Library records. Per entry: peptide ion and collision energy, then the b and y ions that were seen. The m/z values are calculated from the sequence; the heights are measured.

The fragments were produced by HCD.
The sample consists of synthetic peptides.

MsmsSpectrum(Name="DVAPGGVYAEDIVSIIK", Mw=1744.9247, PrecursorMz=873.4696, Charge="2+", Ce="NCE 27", mass_to_charge=[147.1128,215.1026,260.1969,286.1397,460.3130,497.2354,559.3813,596.3038,672.4655,730.9034,766.4219,787.4924,916.5350,987.5721,1150.6354,1249.7039,1306.7253,1363.7467,1460.7996], RelativeIntensity=[20,110,30,40,30,20,10,20,20,1000,220,30,60,100,220,30,30,60,140], assignment=["y1","b2","y2","b3","y4","b6","y5","b7","y6","y14^2","y15^2","y7","y8","y9","y10","y11","y12","y13","y14"])

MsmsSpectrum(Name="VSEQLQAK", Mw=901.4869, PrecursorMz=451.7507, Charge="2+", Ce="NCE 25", mass_to_charge=[147.1128,187.1077,218.1499,316.1503,346.2085,358.7005,402.2165,444.2089,459.2926,557.2930,587.3511,685.3515,716.3937,756.3887,803.4258], RelativeIntensity=[100,370,110,30,100,40,150,30,150,20,260,20,660,40,1000], assignment=["y1","b2","y2","b3","y3","y6^2","y7^2","b4","y4","b5","y5","b6","y6","b7","y7"])

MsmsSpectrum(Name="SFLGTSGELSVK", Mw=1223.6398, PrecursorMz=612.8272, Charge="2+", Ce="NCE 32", mass_to_charge=[147.1128,235.1077,246.1812,333.2133,348.1918,405.2133,410.7242,446.2973,495.7769,632.3614,719.3934,820.4411,877.4625,990.5466], RelativeIntensity=[100,770,30,90,70,30,10,110,10,140,240,220,1000,560], assignment=["y1","b2","y2","y3","b3","b4","y8^2","y4","y10^2","y6","y7","y8","y9","y10"])

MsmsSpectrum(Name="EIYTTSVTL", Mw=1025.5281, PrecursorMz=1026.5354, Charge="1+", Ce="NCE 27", mass_to_charge=[233.1496,243.1339,332.2180,406.1973,507.2449,520.2977,608.2926,621.3454,695.3246,784.4087,794.3931,895.4407], RelativeIntensity=[367,877,163,898,1000,184,286,163,347,122,163,163], assignment=["y2","b2","y3","b3","b4","y5","b5","y6","b6","y7","b7","b8"])